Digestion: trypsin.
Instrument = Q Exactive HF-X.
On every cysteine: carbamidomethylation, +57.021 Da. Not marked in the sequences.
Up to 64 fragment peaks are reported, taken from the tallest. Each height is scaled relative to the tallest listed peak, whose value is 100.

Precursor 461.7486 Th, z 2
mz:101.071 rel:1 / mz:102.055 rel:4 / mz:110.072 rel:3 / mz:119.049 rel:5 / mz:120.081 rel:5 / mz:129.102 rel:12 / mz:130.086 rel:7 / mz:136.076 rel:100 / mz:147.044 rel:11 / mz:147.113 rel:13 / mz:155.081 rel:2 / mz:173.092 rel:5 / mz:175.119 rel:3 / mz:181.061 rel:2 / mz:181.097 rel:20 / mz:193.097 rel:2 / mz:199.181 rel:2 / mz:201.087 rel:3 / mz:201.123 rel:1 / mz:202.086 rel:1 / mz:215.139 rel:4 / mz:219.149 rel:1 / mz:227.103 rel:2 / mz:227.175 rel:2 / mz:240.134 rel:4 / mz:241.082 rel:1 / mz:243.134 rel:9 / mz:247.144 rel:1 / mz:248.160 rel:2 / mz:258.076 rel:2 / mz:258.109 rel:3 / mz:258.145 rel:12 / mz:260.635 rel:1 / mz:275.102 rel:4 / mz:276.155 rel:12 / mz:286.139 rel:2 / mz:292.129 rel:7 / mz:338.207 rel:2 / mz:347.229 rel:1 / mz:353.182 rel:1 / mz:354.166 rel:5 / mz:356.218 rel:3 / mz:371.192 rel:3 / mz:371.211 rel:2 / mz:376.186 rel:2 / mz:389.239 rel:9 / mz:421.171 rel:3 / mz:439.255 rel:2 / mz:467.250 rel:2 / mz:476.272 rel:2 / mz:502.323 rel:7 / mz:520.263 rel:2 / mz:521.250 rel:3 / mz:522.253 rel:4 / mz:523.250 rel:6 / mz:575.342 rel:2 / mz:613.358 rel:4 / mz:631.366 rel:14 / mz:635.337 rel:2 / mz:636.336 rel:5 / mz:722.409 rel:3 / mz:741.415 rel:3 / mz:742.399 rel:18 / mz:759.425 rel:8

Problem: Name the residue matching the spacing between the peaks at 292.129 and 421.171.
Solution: With a residue mass of 129.043, glutamate (E) matches the gap of 129.042.

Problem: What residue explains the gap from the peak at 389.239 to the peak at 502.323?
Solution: Here the gap is 113.084, a match for leucine or isoleucine (L/I) with its residue mass of 113.084.

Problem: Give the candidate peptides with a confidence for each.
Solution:
1. YQELLEK - 0.99

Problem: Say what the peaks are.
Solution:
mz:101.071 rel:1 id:immonium Q / mz:102.055 rel:4 id:immonium E / mz:110.072 rel:3 id:unassigned / mz:119.049 rel:5 id:unassigned / mz:120.081 rel:5 id:unassigned / mz:129.102 rel:12 id:y1-18 / mz:130.086 rel:7 id:y1-17 / mz:136.076 rel:100 id:immonium Y / mz:147.044 rel:11 id:unassigned / mz:147.113 rel:13 id:y1 / mz:155.081 rel:2 id:unassigned / mz:173.092 rel:5 id:unassigned / mz:175.119 rel:3 id:unassigned / mz:181.061 rel:2 id:unassigned / mz:181.097 rel:20 id:unassigned / mz:193.097 rel:2 id:unassigned / mz:199.181 rel:2 id:int. LL-28 / mz:201.087 rel:3 id:unassigned / mz:201.123 rel:1 id:unassigned / mz:202.086 rel:1 id:unassigned / mz:215.139 rel:4 id:int. EL-28 / mz:219.149 rel:1 id:unassigned / mz:227.103 rel:2 id:unassigned / mz:227.175 rel:2 id:int. LL / mz:240.134 rel:4 id:unassigned / mz:241.082 rel:1 id:unassigned / mz:243.134 rel:9 id:int. EL / mz:247.144 rel:1 id:unassigned / mz:248.160 rel:2 id:unassigned / mz:258.076 rel:2 id:unassigned / mz:258.109 rel:3 id:int. QE / mz:258.145 rel:12 id:y2-18 / mz:260.635 rel:1 id:unassigned / mz:275.102 rel:4 id:b2-17 / mz:276.155 rel:12 id:y2 / mz:286.139 rel:2 id:unassigned / mz:292.129 rel:7 id:b2 / mz:338.207 rel:2 id:int. ELL-18 / mz:347.229 rel:1 id:unassigned / mz:353.182 rel:1 id:int. QEL-18 / mz:354.166 rel:5 id:unassigned / mz:356.218 rel:3 id:int. ELL / mz:371.192 rel:3 id:int. QEL / mz:371.211 rel:2 id:y6-18(2+) / mz:376.186 rel:2 id:unassigned / mz:389.239 rel:9 id:y3 / mz:421.171 rel:3 id:b3 / mz:439.255 rel:2 id:unassigned / mz:467.250 rel:2 id:unassigned / mz:476.272 rel:2 id:unassigned / mz:502.323 rel:7 id:y4 / mz:520.263 rel:2 id:unassigned / mz:521.250 rel:3 id:unassigned / mz:522.253 rel:4 id:unassigned / mz:523.250 rel:6 id:unassigned / mz:575.342 rel:2 id:unassigned / mz:613.358 rel:4 id:y5-18 / mz:631.366 rel:14 id:y5 / mz:635.337 rel:2 id:unassigned / mz:636.336 rel:5 id:unassigned / mz:722.409 rel:3 id:unassigned / mz:741.415 rel:3 id:y6-18 / mz:742.399 rel:18 id:y6-17 / mz:759.425 rel:8 id:y6